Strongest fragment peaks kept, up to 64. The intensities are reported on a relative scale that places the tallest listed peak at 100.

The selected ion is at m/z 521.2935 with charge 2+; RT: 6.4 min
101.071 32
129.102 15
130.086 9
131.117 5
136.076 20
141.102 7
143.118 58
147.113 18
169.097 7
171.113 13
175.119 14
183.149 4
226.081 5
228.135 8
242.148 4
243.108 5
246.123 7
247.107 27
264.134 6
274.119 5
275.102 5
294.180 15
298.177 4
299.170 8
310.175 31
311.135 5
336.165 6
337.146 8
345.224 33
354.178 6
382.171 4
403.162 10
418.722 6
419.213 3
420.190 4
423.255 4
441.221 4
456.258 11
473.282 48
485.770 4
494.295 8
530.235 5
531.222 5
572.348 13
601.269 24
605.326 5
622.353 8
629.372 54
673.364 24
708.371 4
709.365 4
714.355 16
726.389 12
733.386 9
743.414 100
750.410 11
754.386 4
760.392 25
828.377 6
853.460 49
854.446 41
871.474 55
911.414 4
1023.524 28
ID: GLQNGVQGLR (prob. 0.99)
Chemical formula: C43H76N16O14; Theoretical neutral mass: 1040.5727 Da; Matched intensity: 51%; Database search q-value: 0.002; Neutral mass: 1040.572 Da; Residues whose order the peaks leave open: G1-L2
Assigned peaks: 101.071 [imm. Q]; 143.118 [a2]; 171.113 [b2]; 175.119 [y1]; 228.135 [int VQ]; 242.148 [int LQ]; 243.108 [int QN]; 299.170 [b3]; 345.224 [y3]; 456.258 [y4-NH3]; 473.282 [y4]; 572.348 [y5]; 629.372 [y6]; 726.389 [y7-NH3]; 743.414 [y7]; 754.386 [b8]; 854.446 [y8-NH3]; 871.474 [y8]

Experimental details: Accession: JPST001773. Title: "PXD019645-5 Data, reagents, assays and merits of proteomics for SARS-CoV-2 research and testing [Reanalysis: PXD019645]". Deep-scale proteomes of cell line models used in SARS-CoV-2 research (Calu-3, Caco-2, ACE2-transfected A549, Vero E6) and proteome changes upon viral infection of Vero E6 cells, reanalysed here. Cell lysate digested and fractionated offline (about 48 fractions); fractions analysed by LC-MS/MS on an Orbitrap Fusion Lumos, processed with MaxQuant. The peptides result from digestion with trypsin. Instrument for these spectra: Orbitrap Fusion Lumos.